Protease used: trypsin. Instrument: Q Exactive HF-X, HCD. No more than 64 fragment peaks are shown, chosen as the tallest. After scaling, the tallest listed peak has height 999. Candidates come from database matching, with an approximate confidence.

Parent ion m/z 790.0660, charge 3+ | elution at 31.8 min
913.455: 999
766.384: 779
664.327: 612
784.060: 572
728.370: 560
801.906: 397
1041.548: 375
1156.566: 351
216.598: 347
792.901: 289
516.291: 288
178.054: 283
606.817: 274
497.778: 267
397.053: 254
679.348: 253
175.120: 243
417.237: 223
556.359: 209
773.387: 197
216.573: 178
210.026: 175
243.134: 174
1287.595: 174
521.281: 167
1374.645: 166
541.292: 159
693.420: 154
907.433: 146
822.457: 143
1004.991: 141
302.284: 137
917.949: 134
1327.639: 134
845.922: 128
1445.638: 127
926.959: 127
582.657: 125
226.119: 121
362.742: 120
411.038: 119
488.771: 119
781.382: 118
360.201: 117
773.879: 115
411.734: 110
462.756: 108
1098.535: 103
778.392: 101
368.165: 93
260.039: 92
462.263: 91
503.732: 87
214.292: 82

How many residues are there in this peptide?
21 residues.

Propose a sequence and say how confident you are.
RLTGKHETASMDKFSYGVANR, near certain

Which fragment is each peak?
m/z 175.12: y1
m/z 360.20: y3
m/z 516.29: y5
m/z 679.35: y6
m/z 766.38: y7
m/z 913.46: y8
m/z 1041.55: y9
m/z 521.28: y9^2+
m/z 1156.57: y10
m/z 1287.60: y11
m/z 1374.65: y12
m/z 773.88: y14^2+
m/z 556.36: b5
m/z 693.42: b6
m/z 822.46: b7
m/z 411.73: b7^2+
m/z 462.26: b8^2+
m/z 497.78: b9^2+
m/z 541.29: b10^2+
m/z 606.82: b11^2+
m/z 1327.64: b12
m/z 664.33: b12^2+
m/z 728.37: b13^2+
m/z 801.91: b14^2+
m/z 926.96: b16^2+
m/z 1004.99: b18^2+
m/z 488.77: b9-H2O^2+
m/z 792.90: b14-H2O^2+
m/z 917.95: b16-H2O^2+
m/z 784.06: prec-H2O^3+

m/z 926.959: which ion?
The peak at m/z 926.959 comes from b16^2+, that is, the first 16 residues (RLTGKHETASMDKFSY), charge 2+.